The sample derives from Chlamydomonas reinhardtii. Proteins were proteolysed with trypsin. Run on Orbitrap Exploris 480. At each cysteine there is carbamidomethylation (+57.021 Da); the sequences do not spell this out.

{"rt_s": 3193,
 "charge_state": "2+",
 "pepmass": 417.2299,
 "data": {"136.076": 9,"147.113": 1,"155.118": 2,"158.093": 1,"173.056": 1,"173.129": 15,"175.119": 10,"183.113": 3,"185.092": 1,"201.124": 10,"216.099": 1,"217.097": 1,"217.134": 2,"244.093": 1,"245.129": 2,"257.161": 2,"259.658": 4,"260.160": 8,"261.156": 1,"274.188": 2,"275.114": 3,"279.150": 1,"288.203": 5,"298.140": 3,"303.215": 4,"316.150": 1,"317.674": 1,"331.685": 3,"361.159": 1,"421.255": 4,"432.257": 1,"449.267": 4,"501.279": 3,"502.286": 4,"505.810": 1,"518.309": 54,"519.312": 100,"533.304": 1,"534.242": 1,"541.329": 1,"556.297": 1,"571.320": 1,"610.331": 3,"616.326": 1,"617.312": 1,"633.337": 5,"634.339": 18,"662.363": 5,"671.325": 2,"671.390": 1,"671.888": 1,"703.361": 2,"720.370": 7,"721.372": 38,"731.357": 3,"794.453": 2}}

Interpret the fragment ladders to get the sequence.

Charge 2+ and m/z 417.2299 put the neutral mass of the precursor at 832.445 Da.

The y series is read from the C-terminus and starts from water plus a proton (19.018):
y1 175.119: +156.101 = R
y2 274.188: +99.069 = V
y3 421.255: +147.067 = F
y4 518.309: +97.054 = P
y5 633.337: +115.028 = D
y6 720.370: +87.033 = S
From the last y ion to the whole peptide (MH+): 113.08 = L/I

b fragments, read from the N-terminus, starting with one proton (1.007):
b2 201.124: +200.117 = a gap, perhaps L/I + S, or T + V
b3 316.150: +115.026 = D

The matching peptide is LSDPFVR; 832.444 Da is its calculated mass. Caveat: nothing in these steps tells L from I.

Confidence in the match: 99%
Assignments: 518.309 y4 | 173.129 a2 | 175.119 y1 | 201.124 b2 | 720.370 y6 | 633.337 y5 | 421.255 y3 | 259.658 y4(2+) | 183.113 b2-H2O | 298.140 b3-H2O | 501.279 y4-NH3 | 274.188 y2 | 257.161 y2-NH3 | 158.093 y1-NH3 | 316.150 b3